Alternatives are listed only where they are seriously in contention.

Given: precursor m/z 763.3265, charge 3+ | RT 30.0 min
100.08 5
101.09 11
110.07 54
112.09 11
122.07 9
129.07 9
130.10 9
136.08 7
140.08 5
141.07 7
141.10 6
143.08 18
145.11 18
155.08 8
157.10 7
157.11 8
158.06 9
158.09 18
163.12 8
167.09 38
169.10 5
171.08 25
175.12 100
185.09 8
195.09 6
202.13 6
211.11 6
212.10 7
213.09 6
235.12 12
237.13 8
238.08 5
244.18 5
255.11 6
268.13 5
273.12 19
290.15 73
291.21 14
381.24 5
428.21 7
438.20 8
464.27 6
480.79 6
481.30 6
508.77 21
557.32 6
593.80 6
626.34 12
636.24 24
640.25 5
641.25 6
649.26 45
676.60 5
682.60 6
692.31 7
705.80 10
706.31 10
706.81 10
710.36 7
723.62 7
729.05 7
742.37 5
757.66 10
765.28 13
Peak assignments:
- y1 +R, 175.12
- y2 +D, 290.15
- y5 +C(cam)AD, 636.24
- y6 +E, 765.28
- b1 +(itraq4)-V, 244.18
- b2 +H, 381.24
- b9++, 649.26
- b10++ +L, 705.80
- y1-H2O, 157.11
- y1-NH3, 158.09
- y2-NH3, 273.12
- b3-H2O, 464.27
- b9-H2O++, 640.25
- precursor-NH3+++, 757.66
- imm H, 110.07
- imm R-NH3, 112.09
- tag ion, 145.11
- b10++ isotope, 706.31
- b10++ 2nd isotope, 706.81
Proposed peptides:
1. (itraq4)-VHTEC(cam)C(cam)H(cam)GDLLEC(cam)ADDR: 55%
2. (itraq4)-VHTE(cam)C(cam)C(cam)HGDLLEC(cam)ADDR: 15%
3. (itraq4)-VHTEC(cam)C(cam)HGD(cam)LLEC(cam)ADDR: 5%
Too few site-determining ions to place the modification firmly.
Measured neutral mass: 2286.958 Da

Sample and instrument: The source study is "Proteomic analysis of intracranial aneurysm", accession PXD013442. Derived from Homo sapiens. Sample details: material: brain vessel tissue; groups in itraq mix: control and three intracranial aneurysm subgroups (pooled). The digestion used trypsin. Instrument = LTQ Orbitrap; fragmentation = HCD.